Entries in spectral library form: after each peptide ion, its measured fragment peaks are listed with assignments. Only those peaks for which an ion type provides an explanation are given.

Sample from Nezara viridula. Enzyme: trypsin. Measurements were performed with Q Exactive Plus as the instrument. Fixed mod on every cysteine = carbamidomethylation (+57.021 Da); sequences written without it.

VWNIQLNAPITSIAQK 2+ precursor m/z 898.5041
• mass=1510.86;height=12 "y14"
• mass=1396.81;height=13 "y13"
• mass=1283.73;height=38 "y12"
• mass=1266.71;height=32 "y12-NH3"
• mass=1265.73;height=5 "y12-H2O"
• mass=1155.67;height=51 "y11"
• mass=1042.58;height=57 "y10"
• mass=1025.56;height=4 "y10-NH3"
• mass=939.50;height=6 "b8"
• mass=928.55;height=33 "y9"
• mass=922.48;height=6 "b8-NH3"
• mass=857.51;height=85 "y8"
• mass=851.43;height=4 "b7-NH3"
• mass=754.42;height=6 "b6"
• mass=737.40;height=11 "b6-NH3"
• mass=647.37;height=22 "y6"
• mass=641.34;height=5 "b5"
• mass=624.31;height=5 "b5-NH3"
• mass=546.32;height=17 "y5"
• mass=513.28;height=20 "b4"
• mass=485.29;height=13 "a4"
• mass=459.29;height=5 "y4"
• mass=414.21;height=4 "internal-WNI"
• mass=400.20;height=100 "b3"
• mass=356.19;height=17 "internal-NIQ"
• mass=346.21;height=25 "y3"
• mass=313.19;height=3 "internal-IAQ"
• mass=301.13;height=22 "internal-WN"
• mass=286.15;height=61 "b2"
• mass=275.17;height=4 "y2"
• mass=258.16;height=18 "a2"
• mass=257.16;height=3 "y2-H2O"
• mass=242.15;height=11 "internal-IQ"
• mass=228.13;height=12 "internal-NI"
• mass=200.14;height=21 "internal-NI-CO"
• mass=159.09;height=4 "W immonium"
• mass=147.11;height=6 "y1"
• mass=129.10;height=4 "y1-H2O"
Assignment confidence: 0.99

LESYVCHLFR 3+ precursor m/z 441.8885
• mass=994.49;height=10 "y7"
• mass=831.43;height=66 "y6"
• mass=732.36;height=100 "y5"
• mass=715.34;height=5 "y5-NH3"
• mass=605.78;height=11 "y9^2"
• mass=596.78;height=24 "y9-H2O^2"
• mass=572.33;height=55 "y4"
• mass=555.30;height=2 "y4-NH3"
• mass=541.27;height=62 "y8^2"
• mass=532.26;height=3 "y8-H2O^2"
• mass=497.75;height=21 "y7^2"
• mass=435.27;height=27 "y3"
• mass=416.22;height=31 "y6^2"
• mass=411.18;height=3 "internal-CHL"
• mass=380.15;height=4 "internal-ESY"
• mass=366.68;height=31 "y5^2"
• mass=362.13;height=11 "internal-ESY-H2O"
• mass=358.17;height=2 "y5-NH3^2"
• mass=350.17;height=7 "internal-SYV"
• mass=322.19;height=30 "y2"
• mass=298.10;height=8 "internal-CH"
• mass=286.67;height=12 "y4^2"
• mass=263.14;height=3 "internal-YV"
• mass=260.11;height=5 "internal-VC"
• mass=251.10;height=51 "internal-SY"
• mass=243.13;height=34 "b2"
• mass=235.14;height=10 "internal-YV-CO"
• mass=232.11;height=3 "internal-VC-CO"
• mass=223.11;height=90 "internal-SY-CO"
• mass=217.08;height=3 "internal-ES"
• mass=215.14;height=88 "a2"
• mass=199.07;height=4 "internal-ES-H2O"
• mass=189.09;height=6 "internal-ES-CO"
• mass=175.12;height=24 "y1"
• mass=136.08;height=58 "Y immonium"
• mass=133.04;height=4 "C(cam) immonium"
• mass=120.08;height=15 "F immonium"
• mass=110.07;height=15 "H immonium"
• mass=102.06;height=20 "E immonium"
Assignment confidence: 0.99

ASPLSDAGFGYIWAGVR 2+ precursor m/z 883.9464
• mass=1511.77;height=20 "y14"
• mass=1398.68;height=100 "y13"
• mass=1311.65;height=54 "y12"
• mass=1196.62;height=63 "y11"
• mass=1125.58;height=92 "y10"
• mass=1068.55;height=40 "y9"
• mass=921.49;height=76 "y8"
• mass=875.43;height=5 "prec-NH3^2"
• mass=864.47;height=19 "y7"
• mass=848.43;height=5 "y16^2"
• mass=804.91;height=60 "y15^2"
• mass=795.91;height=16 "y15-H2O^2"
• mass=701.41;height=26 "y6"
• mass=642.31;height=4 "b7"
• mass=624.30;height=7 "b7-H2O"
• mass=588.33;height=35 "y5"
• mass=571.27;height=6 "b6"
• mass=541.26;height=4 "internal-PLSDAG"
• mass=484.24;height=12 "internal-PLSDA"
• mass=456.24;height=11 "b5"
• mass=438.23;height=5 "b5-H2O"
• mass=413.20;height=46 "internal-PLSD"
• mass=402.25;height=17 "y4"
• mass=369.21;height=12 "b4"
• mass=341.22;height=7 "a4"
• mass=331.21;height=16 "y3"
• mass=298.17;height=31 "internal-SPL"
• mass=280.16;height=14 "internal-SPL-H2O"
• mass=256.13;height=7 "b3"
• mass=238.12;height=25 "b3-H2O"
• mass=211.14;height=29 "internal-PL"
• mass=185.09;height=4 "internal-SP"
• mass=183.15;height=49 "internal-PL-CO"
• mass=175.12;height=12 "y1"
Assignment confidence: 0.99